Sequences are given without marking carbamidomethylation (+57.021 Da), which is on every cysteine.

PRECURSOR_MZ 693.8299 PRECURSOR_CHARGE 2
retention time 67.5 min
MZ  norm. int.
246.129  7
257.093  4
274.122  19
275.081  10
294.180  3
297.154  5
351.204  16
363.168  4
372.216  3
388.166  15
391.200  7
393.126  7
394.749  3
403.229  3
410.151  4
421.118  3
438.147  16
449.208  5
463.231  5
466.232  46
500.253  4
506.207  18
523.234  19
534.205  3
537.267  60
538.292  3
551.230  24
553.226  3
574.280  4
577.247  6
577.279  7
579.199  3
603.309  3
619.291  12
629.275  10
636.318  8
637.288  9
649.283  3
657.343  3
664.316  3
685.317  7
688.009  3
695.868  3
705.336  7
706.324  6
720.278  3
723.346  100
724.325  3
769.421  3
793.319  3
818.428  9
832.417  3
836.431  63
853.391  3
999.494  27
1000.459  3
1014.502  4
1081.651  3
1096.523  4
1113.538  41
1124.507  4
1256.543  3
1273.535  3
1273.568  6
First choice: LCNYLWAN(+0.98)GFK (near certain, 99%)
Modifications: deamidation on N8 | Elemental formula: C65H91N15O17S | Mass error: +1.0 ppm | Bond coverage: 9 of 10 | Order not shown by the fragments: F10-K11
Peaks accounted for: a2 at 246.129, b2 at 274.122, CN internal at 275.081, y2 at 294.180, y3 at 351.204, b3 at 388.166, NYL internal at 391.200, CNY internal at 438.147, y4-17 at 449.208, YLW internal at 463.231, y4 at 466.232, y8^2 at 500.253, a4 at 523.234, b4-17 at 534.205, y5 at 537.267, b4 at 551.230, NYLW internal at 577.279, a5 at 636.318, y10^2 at 637.288, b5 at 664.316, parent-17^2 at 685.317, y6-17 at 706.324, y6 at 723.346, y7 at 836.431, y8 at 999.494, y9-17 at 1096.523, y9 at 1113.538, y10-17 at 1256.543, y10 at 1273.568

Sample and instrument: Sampled organism(s): Adineta vaga. Enzyme used for proteolysis: trypsin. Spectra were acquired on timsTOF Pro.